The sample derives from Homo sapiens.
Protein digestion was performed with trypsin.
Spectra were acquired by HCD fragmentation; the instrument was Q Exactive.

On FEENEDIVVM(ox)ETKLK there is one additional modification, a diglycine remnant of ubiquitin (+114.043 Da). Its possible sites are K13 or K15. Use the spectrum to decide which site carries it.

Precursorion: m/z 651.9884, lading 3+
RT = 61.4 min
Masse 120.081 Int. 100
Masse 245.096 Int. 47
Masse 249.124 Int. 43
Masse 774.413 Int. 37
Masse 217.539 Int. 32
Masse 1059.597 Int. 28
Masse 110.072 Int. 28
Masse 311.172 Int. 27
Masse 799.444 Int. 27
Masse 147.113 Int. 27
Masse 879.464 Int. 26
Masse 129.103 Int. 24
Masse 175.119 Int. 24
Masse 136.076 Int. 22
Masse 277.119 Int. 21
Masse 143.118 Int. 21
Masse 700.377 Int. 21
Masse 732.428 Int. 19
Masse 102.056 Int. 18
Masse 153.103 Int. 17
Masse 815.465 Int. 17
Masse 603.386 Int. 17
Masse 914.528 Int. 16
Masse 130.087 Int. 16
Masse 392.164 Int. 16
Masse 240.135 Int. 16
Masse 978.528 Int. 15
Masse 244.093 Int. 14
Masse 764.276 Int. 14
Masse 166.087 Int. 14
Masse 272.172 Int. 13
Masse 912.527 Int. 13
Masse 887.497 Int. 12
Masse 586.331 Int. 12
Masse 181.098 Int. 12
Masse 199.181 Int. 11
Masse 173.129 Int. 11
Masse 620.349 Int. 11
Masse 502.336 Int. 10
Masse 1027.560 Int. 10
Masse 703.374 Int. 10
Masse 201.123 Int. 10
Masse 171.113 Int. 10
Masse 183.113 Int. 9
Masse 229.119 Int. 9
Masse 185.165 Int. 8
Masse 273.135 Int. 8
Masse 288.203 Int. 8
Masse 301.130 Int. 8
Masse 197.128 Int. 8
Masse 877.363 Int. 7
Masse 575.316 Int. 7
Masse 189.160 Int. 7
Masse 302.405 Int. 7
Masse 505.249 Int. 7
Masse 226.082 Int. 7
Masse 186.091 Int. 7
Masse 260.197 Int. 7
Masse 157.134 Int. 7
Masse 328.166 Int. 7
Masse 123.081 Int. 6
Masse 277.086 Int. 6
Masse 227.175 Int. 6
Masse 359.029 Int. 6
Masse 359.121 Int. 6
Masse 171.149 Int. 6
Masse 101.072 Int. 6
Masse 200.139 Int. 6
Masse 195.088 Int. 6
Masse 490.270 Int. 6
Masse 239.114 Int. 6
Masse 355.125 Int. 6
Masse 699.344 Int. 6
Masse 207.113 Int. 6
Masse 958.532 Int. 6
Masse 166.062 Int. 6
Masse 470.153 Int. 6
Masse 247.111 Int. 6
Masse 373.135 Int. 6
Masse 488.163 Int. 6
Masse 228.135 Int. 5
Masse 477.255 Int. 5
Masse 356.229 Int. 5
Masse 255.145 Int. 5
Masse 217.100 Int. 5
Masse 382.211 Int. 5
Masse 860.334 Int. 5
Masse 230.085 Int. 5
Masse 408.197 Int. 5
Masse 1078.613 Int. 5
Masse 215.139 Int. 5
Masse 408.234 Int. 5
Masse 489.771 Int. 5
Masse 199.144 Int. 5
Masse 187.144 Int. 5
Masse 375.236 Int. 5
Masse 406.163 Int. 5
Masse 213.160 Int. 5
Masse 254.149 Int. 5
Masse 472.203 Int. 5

y1 at 147.113 and y2 at 260.197: consistent with K13, not with K15. The modification is on K13: FEENEDIVVM(ox)ETK(gg)LK.

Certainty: near certain, 99%
Peak annotations:
imm. E 102.056
imm. F 120.081
y1-H2O 129.103
y1-NH3 130.087
y1 147.113
a2 249.124
y2 260.197
b2 277.119
internal-EEN-H2O 355.125
internal-NED 359.121
internal-EEN 373.135
b3 406.163
internal-NEDI 472.203
internal-ENED 488.163
y7++ 489.771
y7++ isotope 490.270
y3 502.336
y4 603.386
y5 732.428
b6 764.276
y6-CH4SO 815.465
b7-NH3 860.334
b7 877.363
y6 879.464
y7-CH4SO 914.528
y7 978.528
y8-H2O 1059.597